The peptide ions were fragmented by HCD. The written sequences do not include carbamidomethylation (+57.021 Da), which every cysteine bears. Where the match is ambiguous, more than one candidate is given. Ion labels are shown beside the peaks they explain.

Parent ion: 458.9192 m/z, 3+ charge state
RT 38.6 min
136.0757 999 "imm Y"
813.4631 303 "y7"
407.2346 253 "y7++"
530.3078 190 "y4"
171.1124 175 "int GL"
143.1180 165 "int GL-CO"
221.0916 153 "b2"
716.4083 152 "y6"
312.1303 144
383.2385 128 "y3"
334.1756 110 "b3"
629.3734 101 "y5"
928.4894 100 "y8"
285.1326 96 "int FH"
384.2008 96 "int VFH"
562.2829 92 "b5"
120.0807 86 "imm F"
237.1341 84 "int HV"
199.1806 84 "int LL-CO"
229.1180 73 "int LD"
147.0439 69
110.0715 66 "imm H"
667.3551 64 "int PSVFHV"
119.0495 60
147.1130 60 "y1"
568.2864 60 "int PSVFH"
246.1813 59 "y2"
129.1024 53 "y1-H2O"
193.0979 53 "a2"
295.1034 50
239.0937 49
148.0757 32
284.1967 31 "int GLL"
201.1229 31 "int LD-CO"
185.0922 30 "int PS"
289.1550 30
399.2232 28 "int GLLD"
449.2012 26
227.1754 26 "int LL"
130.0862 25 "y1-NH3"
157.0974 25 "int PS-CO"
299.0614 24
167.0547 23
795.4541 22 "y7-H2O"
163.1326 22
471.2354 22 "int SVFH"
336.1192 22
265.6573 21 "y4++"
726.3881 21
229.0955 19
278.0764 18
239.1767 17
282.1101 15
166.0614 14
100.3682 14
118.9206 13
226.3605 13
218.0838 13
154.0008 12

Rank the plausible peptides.
YGLLDPSVFHVK
Probability correct: 99%

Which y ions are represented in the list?
y1, y2, y3, y4, y5, y6, y7 and y8.